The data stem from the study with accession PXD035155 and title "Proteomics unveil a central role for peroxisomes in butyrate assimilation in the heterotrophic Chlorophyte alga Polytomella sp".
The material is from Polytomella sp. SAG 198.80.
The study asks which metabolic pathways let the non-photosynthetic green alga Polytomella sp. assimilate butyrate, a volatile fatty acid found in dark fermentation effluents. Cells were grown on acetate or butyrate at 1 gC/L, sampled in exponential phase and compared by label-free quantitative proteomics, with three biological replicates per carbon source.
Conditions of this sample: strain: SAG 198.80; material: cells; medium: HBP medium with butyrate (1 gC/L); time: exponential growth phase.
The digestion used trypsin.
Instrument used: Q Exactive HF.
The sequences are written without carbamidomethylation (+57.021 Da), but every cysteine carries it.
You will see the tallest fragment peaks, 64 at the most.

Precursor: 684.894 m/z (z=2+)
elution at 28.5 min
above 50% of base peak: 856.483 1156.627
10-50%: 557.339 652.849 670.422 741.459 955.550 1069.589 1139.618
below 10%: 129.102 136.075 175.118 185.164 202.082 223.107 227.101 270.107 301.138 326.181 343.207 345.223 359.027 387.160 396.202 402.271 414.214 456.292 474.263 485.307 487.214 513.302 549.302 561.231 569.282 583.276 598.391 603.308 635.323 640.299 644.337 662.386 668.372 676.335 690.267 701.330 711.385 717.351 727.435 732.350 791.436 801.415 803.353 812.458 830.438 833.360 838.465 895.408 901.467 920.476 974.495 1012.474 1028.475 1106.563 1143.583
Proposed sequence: IVSNVDALTIPAR
Estimated confidence: 0.99
Elemental formula: C60H105N17O19 | Monoisotopic mass: 1367.7773 Da | Backbone bonds with an ion: 10 of 12 | Observed mass: 1367.773 Da
Ion assignments:
  175.118 y1+
  185.164 a2+
  202.082 internal SN
  326.181 y3-NH3+
  343.207 y3+
  456.292 y4+
  485.307 a5+
  513.302 b5+
  557.339 y5+
  670.422 y6+
  741.459 y7+
  812.458 b8+
  838.465 y8-H2O+
  856.483 y8+
  955.550 y9+
  1069.589 y10+
  1156.627 y11+
Likely also present: QASYEEIM[+15.9949]AALK, 2+, precursor 685.33. Ions: y4+ 402.271, y5+ 549.302, y6+ 662.386, y8+ 920.476